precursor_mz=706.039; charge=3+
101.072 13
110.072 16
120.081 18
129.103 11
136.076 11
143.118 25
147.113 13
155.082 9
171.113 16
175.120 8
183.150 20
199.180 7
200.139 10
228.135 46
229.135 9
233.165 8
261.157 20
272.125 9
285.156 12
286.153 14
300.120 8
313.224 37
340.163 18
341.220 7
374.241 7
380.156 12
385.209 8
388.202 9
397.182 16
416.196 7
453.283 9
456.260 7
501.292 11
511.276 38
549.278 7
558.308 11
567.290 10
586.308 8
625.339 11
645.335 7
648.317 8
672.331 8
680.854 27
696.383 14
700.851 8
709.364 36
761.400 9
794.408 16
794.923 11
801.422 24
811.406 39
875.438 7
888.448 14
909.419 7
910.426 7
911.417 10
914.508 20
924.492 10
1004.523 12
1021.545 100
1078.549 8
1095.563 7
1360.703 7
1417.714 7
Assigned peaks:
y1 +K 147.113
y2 +N 261.157
y3 +L 374.241
y5 +NH 625.339
y6 +A 696.383
y7 +D 811.406
y8 +I 924.492
y9 +P 1021.545
y9++ 511.276
y13 1360.703
y13++ 680.854
y14 +G 1417.714
y14++ 709.364
y18++ 888.448
b2 +LG 171.113
b3 +G 228.135
b4 +I 341.220
b7 +GMG 586.308
b13 1095.563
y1-H2O 129.103
y9-NH3 1004.523
y14-NH3++ 700.851
a2 143.118
a3 200.139
a4 313.224
a7 558.308
internal GP 155.082
internal GGIG 285.156
internal PGGQ 340.163
immonium Q 101.072
immonium H 110.072
Matches: {"LGGIGMGLGPGGQPIDANHLNK": 0.99}
Mods: none
Matched intensity: 64%
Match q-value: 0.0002

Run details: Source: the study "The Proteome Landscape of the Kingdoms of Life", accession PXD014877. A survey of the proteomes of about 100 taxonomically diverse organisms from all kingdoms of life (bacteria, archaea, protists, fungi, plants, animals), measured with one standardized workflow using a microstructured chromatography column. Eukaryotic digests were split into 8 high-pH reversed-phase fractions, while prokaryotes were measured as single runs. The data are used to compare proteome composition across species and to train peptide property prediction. Protease for the digest: trypsin. Instrument and fragmentation method: Q Exactive, HCD.